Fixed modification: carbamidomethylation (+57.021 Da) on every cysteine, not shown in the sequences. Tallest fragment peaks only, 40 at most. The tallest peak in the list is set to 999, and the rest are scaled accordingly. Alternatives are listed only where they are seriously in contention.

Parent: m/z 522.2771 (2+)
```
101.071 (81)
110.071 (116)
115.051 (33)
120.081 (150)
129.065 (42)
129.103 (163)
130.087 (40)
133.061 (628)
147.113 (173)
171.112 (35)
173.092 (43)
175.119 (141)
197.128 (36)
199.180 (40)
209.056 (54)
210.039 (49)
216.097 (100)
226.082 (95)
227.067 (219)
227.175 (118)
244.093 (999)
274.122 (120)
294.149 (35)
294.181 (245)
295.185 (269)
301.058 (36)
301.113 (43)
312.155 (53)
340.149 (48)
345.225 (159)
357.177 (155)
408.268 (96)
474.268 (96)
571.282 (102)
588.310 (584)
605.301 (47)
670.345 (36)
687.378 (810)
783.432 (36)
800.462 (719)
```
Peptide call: DQLVNEGIR, probability 99%
Modified residues: none; Precursor error: -1.0 ppm; Share of listed intensity explained: 63%; Bonds covered: 6 of 8; Organism: Bacillus amyloliquefaciens; Measured neutral mass: 1042.540 Da; Residues the ladder does not order: D1-Q2, G7-I8
Fragment ions: 101.071 imm(Q) | 171.112 int. GI | 175.119 y1 | 216.097 a2 | 226.082 b2-H2O | 227.067 b2-NH3 | 244.093 b2 | 301.113 int. NEG | 340.149 b3-NH3 | 345.225 y3 | 357.177 b3 | 474.268 y4 | 571.282 y5-NH3 | 588.310 y5 | 670.345 y6-NH3 | 687.378 y6 | 783.432 y7-NH3 | 800.462 y7

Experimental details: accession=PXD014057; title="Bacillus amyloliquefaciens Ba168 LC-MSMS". The specimen is from Bacillus amyloliquefaciens. Shotgun proteomic profiling of the secreted proteins of the biocontrol strain Bacillus amyloliquefaciens Ba168 to identify antimicrobial proteins active against apple blue mold (Penicillium expansum). A single culture supernatant protein sample was analysed; no comparative groups. Proteins were digested with trypsin. The mass spectrometer was Q Exactive.